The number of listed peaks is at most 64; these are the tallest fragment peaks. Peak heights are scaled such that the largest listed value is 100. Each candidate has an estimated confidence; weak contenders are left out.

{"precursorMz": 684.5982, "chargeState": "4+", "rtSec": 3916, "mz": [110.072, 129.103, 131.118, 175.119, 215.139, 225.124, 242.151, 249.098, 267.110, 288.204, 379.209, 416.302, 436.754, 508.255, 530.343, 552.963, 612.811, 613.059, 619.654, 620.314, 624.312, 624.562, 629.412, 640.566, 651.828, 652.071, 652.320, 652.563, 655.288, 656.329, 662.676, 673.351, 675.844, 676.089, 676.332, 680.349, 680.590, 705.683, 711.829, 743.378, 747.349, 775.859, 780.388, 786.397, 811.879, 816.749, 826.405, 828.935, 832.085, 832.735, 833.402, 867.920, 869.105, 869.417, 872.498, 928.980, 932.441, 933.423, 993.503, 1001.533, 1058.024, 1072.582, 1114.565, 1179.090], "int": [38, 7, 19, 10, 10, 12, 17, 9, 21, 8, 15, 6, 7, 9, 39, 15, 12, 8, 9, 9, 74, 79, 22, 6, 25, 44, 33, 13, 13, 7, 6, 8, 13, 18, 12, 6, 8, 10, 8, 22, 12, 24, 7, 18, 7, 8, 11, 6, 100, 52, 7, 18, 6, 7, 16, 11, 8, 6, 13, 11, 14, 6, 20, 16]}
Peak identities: y1 = 175.119, y2 = 288.204, y3 = 416.302, y4 = 530.343, y5 = 629.412, y7 = 872.498, y7++ = 436.754, y8 = 1001.533, y9 = 1072.582, y14++ = 828.935, y14+++ = 552.963, y16++ = 928.980, y16+++ = 619.654, y17++ = 993.503, y17+++ = 662.676, y18++ = 1058.024, y18+++ = 705.683, y19++ = 1114.565, y19+++ = 743.378, y20++ = 1179.090, y20+++ = 786.397, y21+++ = 832.085, y21++++ = 624.312, y22++++ = 656.329, b2 = 242.151, b3 = 379.209, b4 = 508.255, b13++ = 775.859, b15++ = 867.920, b16++ = 932.441, b2-NH3 = 225.124, b8-NH3 = 933.423, parent-NH3++++ = 680.349, int. HE-H2O = 249.098, int. HE = 267.110, H immonium = 110.072, y21++++ 13C = 624.562
Proposed peptides:
1. IQHELEEAEERADIAES[Formyl]QVNKLR | probable
Mods: formylation on S17; Precursor mass error: +4.2 ppm; Share of listed intensity explained: 66%; Bonds covered: 17 of 22; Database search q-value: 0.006; Observed mass: 2734.364 Da; Order taken from the database: A8-E9, E10-D13, S17-Q18

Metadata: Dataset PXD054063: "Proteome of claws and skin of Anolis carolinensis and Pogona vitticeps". The study's record names Anolis carolinensis and Pogona vitticeps. The study tests whether genes linked to claws (hair keratin homologs and epidermal differentiation complex genes EDYM1 and EDCCs) are expressed as proteins in lizard claws. Claws or claw-bearing toes and skin of the green anole and bearded dragon were compared by shotgun proteomics. Sample details: material: back skin. Proteins were digested with trypsin. Tandem mass spectra were obtained on Orbitrap Exploris 480 by means of HCD fragmentation.